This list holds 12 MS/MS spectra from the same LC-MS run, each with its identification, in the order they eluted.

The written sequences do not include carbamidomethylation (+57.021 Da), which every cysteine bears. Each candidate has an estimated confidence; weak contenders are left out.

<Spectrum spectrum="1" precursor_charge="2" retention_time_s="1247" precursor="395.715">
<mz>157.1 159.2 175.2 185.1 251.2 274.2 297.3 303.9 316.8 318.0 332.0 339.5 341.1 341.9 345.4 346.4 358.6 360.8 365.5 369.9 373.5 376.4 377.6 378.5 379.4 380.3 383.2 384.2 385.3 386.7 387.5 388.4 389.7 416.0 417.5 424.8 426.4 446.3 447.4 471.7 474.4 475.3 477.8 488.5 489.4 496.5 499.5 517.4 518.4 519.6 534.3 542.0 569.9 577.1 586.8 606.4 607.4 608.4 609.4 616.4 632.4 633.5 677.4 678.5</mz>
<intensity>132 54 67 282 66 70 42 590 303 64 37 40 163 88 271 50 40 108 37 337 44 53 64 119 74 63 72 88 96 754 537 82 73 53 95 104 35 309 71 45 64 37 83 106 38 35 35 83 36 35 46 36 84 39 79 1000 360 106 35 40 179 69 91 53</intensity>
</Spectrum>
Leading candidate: LACTAVR
Match confidence: 98%
Labelled peaks: 175.2 y1, 274.2 y2, 446.3 y4, 606.4 y5, 303.9 y5++, 677.4 y6, 185.1 b2, 517.4 b5, 616.4 b6, 157.1 a2 or y1-H2O, 345.4 y3 or b3, 386.7 precursor-H2O++, 447.4 y4 13C, 518.4 b5 13C, 607.4 y5 13C

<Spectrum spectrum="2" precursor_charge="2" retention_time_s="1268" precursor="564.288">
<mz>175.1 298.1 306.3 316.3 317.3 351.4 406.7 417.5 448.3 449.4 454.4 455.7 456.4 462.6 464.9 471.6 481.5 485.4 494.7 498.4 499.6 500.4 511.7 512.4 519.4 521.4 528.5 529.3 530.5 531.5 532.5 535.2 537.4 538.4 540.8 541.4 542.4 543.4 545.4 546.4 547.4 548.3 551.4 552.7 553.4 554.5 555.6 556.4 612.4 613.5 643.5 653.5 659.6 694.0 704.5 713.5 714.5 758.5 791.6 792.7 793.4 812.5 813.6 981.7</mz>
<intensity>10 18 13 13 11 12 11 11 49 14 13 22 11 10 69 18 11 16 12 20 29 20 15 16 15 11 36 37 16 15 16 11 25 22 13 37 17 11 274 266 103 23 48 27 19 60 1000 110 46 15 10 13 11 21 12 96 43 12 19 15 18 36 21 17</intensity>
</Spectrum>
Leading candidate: EGEVTASHGLK
Match confidence: 99%
Labelled peaks: 541.4 y5, 612.4 y6, 713.5 y7, 812.5 y8, 498.4 b5-H2O, 555.6 precursor-H2O++, 542.4 y5 13C, 613.5 y6 13C, 714.5 y7 13C, 813.6 y8 13C

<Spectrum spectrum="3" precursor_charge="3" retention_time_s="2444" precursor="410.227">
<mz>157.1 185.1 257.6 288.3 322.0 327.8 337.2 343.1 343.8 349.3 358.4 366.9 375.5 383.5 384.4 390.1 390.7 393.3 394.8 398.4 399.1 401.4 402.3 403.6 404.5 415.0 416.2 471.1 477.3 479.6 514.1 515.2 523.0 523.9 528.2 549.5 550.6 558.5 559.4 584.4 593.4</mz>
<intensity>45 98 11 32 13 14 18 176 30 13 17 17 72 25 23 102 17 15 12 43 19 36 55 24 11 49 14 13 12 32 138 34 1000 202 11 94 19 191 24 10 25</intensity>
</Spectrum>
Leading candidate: QASLDGLQQLR
Match confidence: 90%
Labelled peaks: 288.3 y2, 343.1 b7++, 157.1 y1-H2O

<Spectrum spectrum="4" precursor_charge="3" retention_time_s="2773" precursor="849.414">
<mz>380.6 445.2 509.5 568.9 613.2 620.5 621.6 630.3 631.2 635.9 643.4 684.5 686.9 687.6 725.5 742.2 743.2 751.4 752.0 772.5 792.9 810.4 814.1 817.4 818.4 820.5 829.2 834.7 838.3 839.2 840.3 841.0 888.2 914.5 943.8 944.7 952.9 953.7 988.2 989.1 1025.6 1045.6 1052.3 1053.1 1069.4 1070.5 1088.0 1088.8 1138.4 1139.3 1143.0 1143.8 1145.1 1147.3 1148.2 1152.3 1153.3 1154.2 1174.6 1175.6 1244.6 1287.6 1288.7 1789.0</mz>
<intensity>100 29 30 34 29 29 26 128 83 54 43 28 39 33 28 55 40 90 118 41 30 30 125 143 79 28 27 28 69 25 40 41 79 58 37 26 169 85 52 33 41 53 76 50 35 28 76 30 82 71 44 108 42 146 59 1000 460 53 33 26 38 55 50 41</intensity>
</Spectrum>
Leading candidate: RPRPHDEELEIEMAAEAQAEPK
Match confidence: 99%
Labelled peaks: 643.4 y6, 772.5 y7, 914.5 y9, 1045.6 y10, 1174.6 y11, 1287.6 y12, 1147.3 y20++, 380.6 b6++, 509.5 b8++, 630.3 b10++, 686.9 b11++, 751.4 b12++, 817.4 b13++, 952.9 b16++, 988.2 b17++, 1052.3 b18++, 1152.3 b20++, 1138.4 y20-H2O++ or y20-NH3++, 1175.6 y11 13C, 1288.7 y12 13C

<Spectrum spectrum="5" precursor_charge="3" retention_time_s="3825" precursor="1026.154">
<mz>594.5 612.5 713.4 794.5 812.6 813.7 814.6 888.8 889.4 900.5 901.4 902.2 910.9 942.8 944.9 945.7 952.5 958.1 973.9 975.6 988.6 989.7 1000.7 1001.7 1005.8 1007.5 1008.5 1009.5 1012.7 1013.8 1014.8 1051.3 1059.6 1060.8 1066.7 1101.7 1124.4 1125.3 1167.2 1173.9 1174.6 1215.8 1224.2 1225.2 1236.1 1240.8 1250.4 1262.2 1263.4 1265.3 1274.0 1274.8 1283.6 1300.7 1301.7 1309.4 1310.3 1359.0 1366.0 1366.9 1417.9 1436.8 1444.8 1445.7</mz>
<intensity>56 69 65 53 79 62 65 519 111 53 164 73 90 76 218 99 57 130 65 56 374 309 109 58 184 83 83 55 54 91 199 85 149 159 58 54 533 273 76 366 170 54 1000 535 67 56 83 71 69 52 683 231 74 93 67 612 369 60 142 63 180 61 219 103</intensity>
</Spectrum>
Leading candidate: TSSALAVTVEAASLPEEEKEEEELEEEK
Match confidence: 90%
Labelled peaks: 888.8 y14++, 944.9 y15++, 988.6 y16++, 1059.6 y18++, 1124.4 y19++, 1173.9 y20++, 1224.2 y21++, 1274.0 y22++, 1309.4 y23++, 1366.0 y24++, 910.9 y24+++, 1444.8 y26++, 1101.7 b12, 713.4 b8-H2O

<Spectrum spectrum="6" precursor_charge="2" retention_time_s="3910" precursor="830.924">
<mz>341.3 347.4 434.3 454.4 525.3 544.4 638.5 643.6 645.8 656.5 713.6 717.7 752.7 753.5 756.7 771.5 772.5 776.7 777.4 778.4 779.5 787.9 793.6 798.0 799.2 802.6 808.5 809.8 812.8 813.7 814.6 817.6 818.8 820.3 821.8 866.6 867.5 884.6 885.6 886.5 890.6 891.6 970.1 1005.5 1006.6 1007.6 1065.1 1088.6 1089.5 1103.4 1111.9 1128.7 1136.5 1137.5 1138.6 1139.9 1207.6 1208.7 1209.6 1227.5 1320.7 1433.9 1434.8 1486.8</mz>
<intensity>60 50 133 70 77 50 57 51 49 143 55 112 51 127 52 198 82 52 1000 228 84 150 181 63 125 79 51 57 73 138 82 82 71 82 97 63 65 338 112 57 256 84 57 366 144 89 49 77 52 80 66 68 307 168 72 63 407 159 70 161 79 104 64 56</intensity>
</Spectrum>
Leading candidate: VQLIAMDLPM[+15.9949]VSGDR
Match confidence: 99%
Labelled peaks: 347.4 y3, 434.3 y4, 777.4 y7, 890.6 y8, 1005.5 y9, 1136.5 y10, 1207.6 y11, 1320.7 y12, 1433.9 y13, 717.7 y13++, 341.3 b3, 454.4 b4, 525.3 b5, 656.5 b6, 771.5 b7, 884.6 b8, 1128.7 b10, 1486.8 b14, 638.5 b6-H2O, 753.5 b7-H2O, 866.6 b8-H2O, 867.5 b8-NH3, 821.8 precursor-H2O++, 772.5 b7 13C, 778.4 y7 13C, 885.6 b8 13C, 891.6 y8 13C, 1006.6 y9 13C, 1137.5 y10 13C, 1208.7 y11 13C, 1434.8 y13 13C

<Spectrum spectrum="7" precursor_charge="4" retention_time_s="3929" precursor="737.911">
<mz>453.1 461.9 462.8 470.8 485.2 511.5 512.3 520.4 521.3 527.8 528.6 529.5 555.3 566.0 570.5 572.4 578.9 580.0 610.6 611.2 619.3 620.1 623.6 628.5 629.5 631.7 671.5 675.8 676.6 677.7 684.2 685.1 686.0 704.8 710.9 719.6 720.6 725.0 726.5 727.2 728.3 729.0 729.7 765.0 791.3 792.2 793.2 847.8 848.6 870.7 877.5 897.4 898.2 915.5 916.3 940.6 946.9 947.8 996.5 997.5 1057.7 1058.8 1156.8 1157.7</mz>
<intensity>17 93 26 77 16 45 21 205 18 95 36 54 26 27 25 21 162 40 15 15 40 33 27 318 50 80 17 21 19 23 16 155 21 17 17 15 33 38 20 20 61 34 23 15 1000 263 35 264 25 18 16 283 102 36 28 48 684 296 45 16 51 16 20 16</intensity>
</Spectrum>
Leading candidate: QEINSPTSTVVVIPSIPHPSLNHGLLAK
Match confidence: 90%
Labelled peaks: 791.3 y15++, 527.8 y15+++, 847.8 y16++, 897.4 y17++, 946.9 y18++, 631.7 y18+++, 572.4 b5, 1057.7 b10, 578.9 b11++, 628.5 b12++, 685.1 b13++, 555.3 b5-NH3, 1058.8 b10 13C

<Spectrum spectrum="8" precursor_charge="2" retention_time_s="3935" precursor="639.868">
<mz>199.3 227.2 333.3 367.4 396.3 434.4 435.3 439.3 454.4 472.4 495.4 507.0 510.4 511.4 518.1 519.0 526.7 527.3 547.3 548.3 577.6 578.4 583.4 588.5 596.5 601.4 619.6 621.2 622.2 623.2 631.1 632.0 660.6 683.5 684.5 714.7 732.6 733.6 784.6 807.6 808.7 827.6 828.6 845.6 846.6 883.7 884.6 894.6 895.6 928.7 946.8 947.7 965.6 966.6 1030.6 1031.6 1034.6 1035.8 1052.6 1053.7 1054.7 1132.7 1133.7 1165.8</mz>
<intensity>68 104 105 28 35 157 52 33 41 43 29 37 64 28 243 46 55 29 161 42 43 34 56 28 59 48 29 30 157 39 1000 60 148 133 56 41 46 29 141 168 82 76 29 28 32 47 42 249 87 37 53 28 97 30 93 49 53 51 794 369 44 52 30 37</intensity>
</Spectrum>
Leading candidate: LLSASFLLTGEK
Match confidence: 99%
Labelled peaks: 333.3 y3, 434.4 y4, 547.3 y5, 660.6 y6, 807.6 y7, 894.6 y8, 965.6 y9, 1052.6 y10, 1165.8 y11, 583.4 y11++, 227.2 b2, 472.4 b5, 619.6 b6, 732.6 b7, 845.6 b8, 946.8 b9, 1132.7 b11, 1034.6 y10-H2O, 518.1 y10-H2O++, 367.4 b4-H2O, 454.4 b5-H2O, 601.4 b6-H2O, 827.6 b8-H2O, 928.7 b9-H2O, 199.3 a2, 631.1 precursor-H2O++, 435.3 y4 13C, 548.3 y5 13C, 808.7 y7 13C, 828.6 b8-H2O 13C, 895.6 y8 13C, 966.6 y9 13C, 1053.7 y10 13C, 1133.7 b11 13C

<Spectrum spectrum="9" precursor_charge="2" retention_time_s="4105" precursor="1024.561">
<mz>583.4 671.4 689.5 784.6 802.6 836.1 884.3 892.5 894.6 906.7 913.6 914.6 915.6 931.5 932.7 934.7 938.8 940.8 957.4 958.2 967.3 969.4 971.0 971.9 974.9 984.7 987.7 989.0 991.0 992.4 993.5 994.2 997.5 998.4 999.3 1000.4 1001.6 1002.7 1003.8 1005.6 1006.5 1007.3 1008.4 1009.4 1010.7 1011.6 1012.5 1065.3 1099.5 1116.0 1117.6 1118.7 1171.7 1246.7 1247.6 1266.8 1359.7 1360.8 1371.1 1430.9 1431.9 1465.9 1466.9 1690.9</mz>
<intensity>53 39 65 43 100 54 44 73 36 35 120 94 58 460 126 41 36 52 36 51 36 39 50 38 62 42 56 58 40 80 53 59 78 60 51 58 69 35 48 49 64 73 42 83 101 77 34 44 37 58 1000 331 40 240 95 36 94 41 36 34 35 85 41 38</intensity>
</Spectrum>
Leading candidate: LSQFAAALEPPLNLPQPNK
Match confidence: 90%
Labelled peaks: 583.4 y5, 1117.6 y10, 1246.7 y11, 1359.7 y12, 1430.9 y13, 689.5 b7, 802.6 b8, 931.5 b9, 1465.9 b14, 1690.9 b16, 671.4 b7-H2O, 913.6 b9-H2O, 1010.7 b10-H2O, 932.7 b9 13C, 1118.7 y10 13C, 1247.6 y11 13C, 1360.8 y12 13C, 1431.9 y13 13C, 1466.9 b14 13C

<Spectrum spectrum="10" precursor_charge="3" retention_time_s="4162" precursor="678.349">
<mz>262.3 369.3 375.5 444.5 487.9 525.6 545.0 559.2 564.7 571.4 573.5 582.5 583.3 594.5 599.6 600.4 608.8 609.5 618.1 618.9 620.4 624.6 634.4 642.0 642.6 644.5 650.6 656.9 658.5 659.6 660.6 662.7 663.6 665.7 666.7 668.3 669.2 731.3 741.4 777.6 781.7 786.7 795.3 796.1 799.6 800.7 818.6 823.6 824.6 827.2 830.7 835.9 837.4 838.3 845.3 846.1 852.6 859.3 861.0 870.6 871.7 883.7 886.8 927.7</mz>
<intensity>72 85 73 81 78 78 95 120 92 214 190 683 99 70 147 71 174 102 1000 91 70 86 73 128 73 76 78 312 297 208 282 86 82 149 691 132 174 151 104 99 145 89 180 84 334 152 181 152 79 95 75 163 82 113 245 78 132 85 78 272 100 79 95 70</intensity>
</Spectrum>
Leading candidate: SGSIVELLAGGGSSCSPVLSR
Match confidence: 99%
Labelled peaks: 262.3 y2, 375.5 y3, 571.4 y5, 658.5 y6, 818.6 y7, 525.6 y10++, 582.5 y12++, 618.1 y13++, 731.3 y15++, 845.3 y17++, 799.6 b8, 870.6 b9, 927.7 b10, 886.8 b19++, 852.6 b9-H2O, 599.6 b14-H2O++, 573.5 b6 or y12-H2O++, 800.7 b8 13C, 871.7 b9 13C

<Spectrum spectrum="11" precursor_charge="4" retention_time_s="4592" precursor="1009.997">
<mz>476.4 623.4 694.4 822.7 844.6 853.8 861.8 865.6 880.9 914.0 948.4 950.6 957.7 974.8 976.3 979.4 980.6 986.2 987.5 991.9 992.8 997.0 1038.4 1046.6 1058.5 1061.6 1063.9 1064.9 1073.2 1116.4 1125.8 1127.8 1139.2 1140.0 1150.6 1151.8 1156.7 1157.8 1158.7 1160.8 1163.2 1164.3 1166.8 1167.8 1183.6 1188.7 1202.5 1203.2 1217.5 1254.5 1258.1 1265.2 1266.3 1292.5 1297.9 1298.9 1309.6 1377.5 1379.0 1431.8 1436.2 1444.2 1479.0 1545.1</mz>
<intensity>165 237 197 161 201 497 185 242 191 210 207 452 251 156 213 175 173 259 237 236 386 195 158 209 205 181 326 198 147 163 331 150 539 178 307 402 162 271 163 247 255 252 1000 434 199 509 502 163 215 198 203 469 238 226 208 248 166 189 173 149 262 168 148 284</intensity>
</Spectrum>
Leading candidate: VFTSDISDPVVASTSQAPGMNLSHSASSLSLQQAFSELK
Match confidence: 90%
Labelled peaks: 476.4 y4, 623.4 y5, 694.4 y6, 822.7 y7, 950.6 y8, 1063.9 y9, 1150.6 y10, 1166.8 y22++, 1202.5 y23++, 1058.5 y31+++, 1125.8 y33+++, 865.6 b8, 1061.6 b10, 1160.8 b11, 853.8 b17++, 1265.2 b25++, 1444.2 b29++, 1379.0 b28-H2O++, 1064.9 y9 13C

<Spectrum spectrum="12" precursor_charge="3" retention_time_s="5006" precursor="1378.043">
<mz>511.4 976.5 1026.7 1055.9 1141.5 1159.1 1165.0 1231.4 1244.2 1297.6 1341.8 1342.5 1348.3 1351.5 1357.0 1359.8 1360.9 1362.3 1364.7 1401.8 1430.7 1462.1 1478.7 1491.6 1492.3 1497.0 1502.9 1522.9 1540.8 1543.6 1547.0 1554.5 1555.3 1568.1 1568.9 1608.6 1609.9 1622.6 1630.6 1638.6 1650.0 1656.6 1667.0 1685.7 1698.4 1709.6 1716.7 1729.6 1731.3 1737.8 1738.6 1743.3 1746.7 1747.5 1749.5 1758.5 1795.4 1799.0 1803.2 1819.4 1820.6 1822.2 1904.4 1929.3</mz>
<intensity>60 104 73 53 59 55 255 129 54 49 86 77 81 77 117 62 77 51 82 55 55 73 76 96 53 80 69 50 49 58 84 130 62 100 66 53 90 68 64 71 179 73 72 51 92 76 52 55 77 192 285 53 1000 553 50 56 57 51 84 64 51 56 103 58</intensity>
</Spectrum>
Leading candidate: LLVDSLPPSTKPFQEAQSELNQAAADLNQSAGEVVHATR
Match confidence: 90%
Labelled peaks: 1026.7 y10, 1497.0 y14, 976.5 y19++, 1491.6 y28++, 1746.7 y33++, 1165.0 y33+++, 1803.2 y34++, 1904.4 y36++, 1929.3 b37++, 1364.7 y13-NH3, 1478.7 y14-H2O, 1737.8 y33-H2O++ or y33-NH3++

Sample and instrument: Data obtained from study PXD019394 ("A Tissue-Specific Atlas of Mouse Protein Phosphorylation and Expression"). Organism of origin: Mus musculus. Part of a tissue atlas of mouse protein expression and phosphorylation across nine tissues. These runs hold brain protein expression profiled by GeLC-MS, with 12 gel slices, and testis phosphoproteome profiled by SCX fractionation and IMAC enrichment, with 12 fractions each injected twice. Protease used: trypsin. Data were collected with CID fragmentation on LTQ Orbitrap. Fragment masses are of low resolution, good to about 0.5 m/z.